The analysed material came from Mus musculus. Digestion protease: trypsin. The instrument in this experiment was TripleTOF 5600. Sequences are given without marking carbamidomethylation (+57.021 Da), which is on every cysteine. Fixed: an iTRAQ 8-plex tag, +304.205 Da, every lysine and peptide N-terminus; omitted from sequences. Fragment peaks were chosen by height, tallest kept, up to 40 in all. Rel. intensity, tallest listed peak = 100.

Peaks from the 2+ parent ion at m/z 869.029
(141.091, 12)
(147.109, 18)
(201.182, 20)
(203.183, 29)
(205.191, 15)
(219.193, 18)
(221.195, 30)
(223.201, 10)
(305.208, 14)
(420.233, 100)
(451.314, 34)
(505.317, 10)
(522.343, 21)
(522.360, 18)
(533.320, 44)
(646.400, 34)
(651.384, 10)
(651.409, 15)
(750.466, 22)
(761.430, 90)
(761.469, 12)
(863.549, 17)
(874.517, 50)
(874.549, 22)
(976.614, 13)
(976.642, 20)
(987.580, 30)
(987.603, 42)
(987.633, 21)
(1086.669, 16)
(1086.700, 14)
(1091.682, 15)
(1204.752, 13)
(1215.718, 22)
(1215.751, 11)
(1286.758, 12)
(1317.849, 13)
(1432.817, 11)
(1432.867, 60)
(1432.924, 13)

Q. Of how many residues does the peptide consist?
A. A total of 10 residues.

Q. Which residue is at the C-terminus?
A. K (lysine).

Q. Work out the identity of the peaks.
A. b1 at 420.233, y1 at 451.314, y2 at 522.360, b2 at 533.320, b3 at 646.400, y3 at 651.409, y4 at 750.466, b4 at 761.430, y5 at 863.549, b5 at 874.517, y6 at 976.642, b6 at 987.603, b7 at 1086.669, y7 at 1091.682, y8 at 1204.752, b8 at 1215.718, b9 at 1286.758, y9 at 1317.849

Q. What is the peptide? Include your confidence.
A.
1) DLLDLLVEAK (almost certain, 99%)

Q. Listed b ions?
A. b1, b2, b3, b4, b5, b6, b7, b8 and b9.

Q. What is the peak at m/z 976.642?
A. The ion y6 accounts for m/z 976.642: the last 6 residues (LLVEAK), charge 1+.

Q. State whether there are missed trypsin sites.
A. No, none.